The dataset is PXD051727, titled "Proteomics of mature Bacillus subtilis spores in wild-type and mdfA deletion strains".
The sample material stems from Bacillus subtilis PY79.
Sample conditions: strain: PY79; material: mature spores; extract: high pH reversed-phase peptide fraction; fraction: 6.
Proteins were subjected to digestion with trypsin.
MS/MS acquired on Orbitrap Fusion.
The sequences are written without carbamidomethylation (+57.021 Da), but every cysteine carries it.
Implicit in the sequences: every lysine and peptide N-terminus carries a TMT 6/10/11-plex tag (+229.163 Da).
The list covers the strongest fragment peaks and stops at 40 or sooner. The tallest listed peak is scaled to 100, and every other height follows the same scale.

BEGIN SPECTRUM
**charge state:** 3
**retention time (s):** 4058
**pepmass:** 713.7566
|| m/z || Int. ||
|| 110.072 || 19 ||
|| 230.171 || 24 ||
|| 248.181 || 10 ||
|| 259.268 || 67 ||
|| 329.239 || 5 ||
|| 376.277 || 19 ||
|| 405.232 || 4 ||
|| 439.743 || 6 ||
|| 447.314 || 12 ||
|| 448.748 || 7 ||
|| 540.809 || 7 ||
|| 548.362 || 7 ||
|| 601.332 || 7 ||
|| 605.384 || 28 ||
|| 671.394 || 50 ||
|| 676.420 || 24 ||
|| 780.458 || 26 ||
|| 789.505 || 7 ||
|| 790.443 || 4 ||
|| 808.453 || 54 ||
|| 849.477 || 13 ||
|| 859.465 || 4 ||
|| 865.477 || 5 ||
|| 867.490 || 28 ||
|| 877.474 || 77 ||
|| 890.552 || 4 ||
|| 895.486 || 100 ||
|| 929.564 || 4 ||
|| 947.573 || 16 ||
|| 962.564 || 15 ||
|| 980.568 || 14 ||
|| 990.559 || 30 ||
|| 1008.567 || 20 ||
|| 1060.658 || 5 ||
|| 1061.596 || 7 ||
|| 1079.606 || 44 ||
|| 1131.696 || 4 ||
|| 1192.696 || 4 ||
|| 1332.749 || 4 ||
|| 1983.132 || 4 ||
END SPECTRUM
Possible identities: {"VLGGDHSIAIGTLAGTAK": "99%"}
Elemental formula: C89[13C]8H165N23[15N]2O28 | Theoretical neutral mass: 2138.2465 Da | Precursor error: +0.7 ppm | Matched intensity: 81% | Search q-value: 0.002 | Precursor neutral mass: 2138.248 Da | Specificity: one end was not made by the enzyme | Residues whose order the peaks leave open: G3-D5
Labelled peaks: 110.07 [H immonium] | 230.17 [whole tag] | 329.24 [b1] | 376.28 [y1] | 447.31 [y2] | 548.36 [y3] | 605.38 [y4] | 671.39 [b5] | 676.42 [y5] | 780.46 [a6] | 789.51 [y6] | 790.44 [b6-H2O] | 808.45 [b6] | 849.48 [y16++] | 867.49 [a7] | 877.47 [b7-H2O] | 890.55 [y7] | 895.49 [b7] | 929.56 [y8-H2O] | 947.57 [y8] | 990.56 [b8-H2O] | 1008.57 [b8] | 1060.66 [y9] | 1061.60 [b9-H2O] | 1079.61 [b9] | 1131.70 [y10] | 1192.70 [b10] | 1332.75 [b12-H2O]